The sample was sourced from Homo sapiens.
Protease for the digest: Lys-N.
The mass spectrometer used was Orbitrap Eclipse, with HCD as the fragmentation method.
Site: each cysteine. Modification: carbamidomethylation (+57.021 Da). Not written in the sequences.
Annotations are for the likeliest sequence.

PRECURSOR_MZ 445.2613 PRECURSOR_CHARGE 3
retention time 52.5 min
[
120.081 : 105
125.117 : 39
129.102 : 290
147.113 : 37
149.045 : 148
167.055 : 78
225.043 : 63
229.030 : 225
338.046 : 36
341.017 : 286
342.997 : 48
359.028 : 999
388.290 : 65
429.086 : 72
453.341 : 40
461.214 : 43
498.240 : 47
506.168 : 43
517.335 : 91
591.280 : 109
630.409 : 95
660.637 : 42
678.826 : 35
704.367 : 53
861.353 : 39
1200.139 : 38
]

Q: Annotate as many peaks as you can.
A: y1 +K at 147.113 | y3 +IK at 388.290 | y4 +E at 517.335 | y5 +L at 630.409 | b5 at 591.280 | b6 +L at 704.367 | y1-H2O at 129.102 | imm(F) at 120.081

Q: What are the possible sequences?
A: KFDAELLEIKK
Confidence: near certain

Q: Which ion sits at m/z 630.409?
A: The identity of the m/z 630.409 peak is y5: the last 5 residues (LEIKK), charge 1+.

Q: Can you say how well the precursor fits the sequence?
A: That is an error of -2.4 ppm, since the calculated m/z is 445.2624.

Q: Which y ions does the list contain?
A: y1, y3, y4 and y5.